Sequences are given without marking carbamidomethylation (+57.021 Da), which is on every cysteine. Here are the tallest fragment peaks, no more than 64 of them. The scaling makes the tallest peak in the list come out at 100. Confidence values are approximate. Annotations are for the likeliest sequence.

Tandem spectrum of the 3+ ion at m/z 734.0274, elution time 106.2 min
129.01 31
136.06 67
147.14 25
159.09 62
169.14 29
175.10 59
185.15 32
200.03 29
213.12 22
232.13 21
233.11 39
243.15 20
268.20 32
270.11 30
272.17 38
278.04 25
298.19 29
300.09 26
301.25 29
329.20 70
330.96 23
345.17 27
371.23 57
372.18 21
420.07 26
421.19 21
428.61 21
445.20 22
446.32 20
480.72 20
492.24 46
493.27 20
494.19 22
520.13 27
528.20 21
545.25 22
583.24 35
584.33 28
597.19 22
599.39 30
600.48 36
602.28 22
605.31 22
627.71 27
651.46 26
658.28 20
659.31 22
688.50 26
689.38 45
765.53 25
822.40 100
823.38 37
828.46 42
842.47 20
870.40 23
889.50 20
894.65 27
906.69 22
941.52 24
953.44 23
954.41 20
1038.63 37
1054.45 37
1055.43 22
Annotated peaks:
- 822.40: y7
- 329.20: y3
- 136.06: Imm-Y
- 175.10: y1
- 492.24: y4
- 828.46: y15++
- 823.38: y7 isotope
- 1054.45: y9
- 278.04: b2
- 953.44: y8
- 1055.43: y9 isotope
- 545.25: b5
- 605.31: y5
- 232.13: y2
- 528.20: b5-NH3 or y9++
- 658.28: b6
- 493.27: y4 isotope
Matches: {"YNPAVIAQAFATMGCLYPGR": 0.99}
Chemical formula: C99H150N26O27S2; Mass error: -0.1 ppm; Share of listed intensity explained: 33%; Protein: F420-dependent glucose-6-phosphate dehydrogenase (fgd, A0QQJ4); Precursor neutral mass: 2199.060 Da; Residues the ladder does not order: Y1-N2, P3-V5, A7-A11, G14-C15

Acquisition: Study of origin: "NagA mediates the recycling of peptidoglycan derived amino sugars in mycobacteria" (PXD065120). This one is from Mycolicibacterium smegmatis. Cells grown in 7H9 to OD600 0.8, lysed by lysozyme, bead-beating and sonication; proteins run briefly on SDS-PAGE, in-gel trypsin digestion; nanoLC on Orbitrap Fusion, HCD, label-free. Experimental condition: material: whole cells; medium: Middlebrook 7H9; time: mid-exponential phase (OD600 0.8); genotype: nagA deletion mutant. Protease: trypsin. Spectra were acquired on Orbitrap Fusion. MS2 resolution: low (0.5 m/z tolerance).